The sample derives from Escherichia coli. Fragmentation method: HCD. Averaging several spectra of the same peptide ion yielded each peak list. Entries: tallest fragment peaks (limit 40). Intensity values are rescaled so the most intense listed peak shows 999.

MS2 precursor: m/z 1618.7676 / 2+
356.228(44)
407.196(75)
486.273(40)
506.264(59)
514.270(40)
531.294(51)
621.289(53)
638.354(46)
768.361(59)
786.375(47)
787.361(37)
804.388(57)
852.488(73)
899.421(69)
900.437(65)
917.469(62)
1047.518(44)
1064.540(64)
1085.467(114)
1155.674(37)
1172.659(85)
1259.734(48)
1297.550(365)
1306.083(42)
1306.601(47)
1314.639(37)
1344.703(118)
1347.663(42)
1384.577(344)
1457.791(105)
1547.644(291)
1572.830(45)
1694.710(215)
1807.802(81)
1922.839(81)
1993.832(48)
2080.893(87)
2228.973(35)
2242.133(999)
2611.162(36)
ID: LGIDARVGNLFSADLFYSPDGEMFDVMEK (99%)
Mods: none
Matched intensity: 47%
Bond coverage: 14 of 28
Protein: Purine nucleoside phosphorylase DeoD-type (deoD, P0ABP8)
Order not fixed by the main ion series: L1-R6, V7-F11, P19-D20, G21-M23, M27-K29
Fragment matches:
407.196 y3
506.264 y4
621.289 y5
768.361 y6
1085.467 y9
1297.550 y11
1384.577 y12
1547.644 y13
1694.710 y14
1807.802 y15
1922.839 y16
1993.832 y17
2080.893 y18
2611.162 y23
1306.083 y23(2+)
1306.601 y23(2+) isotope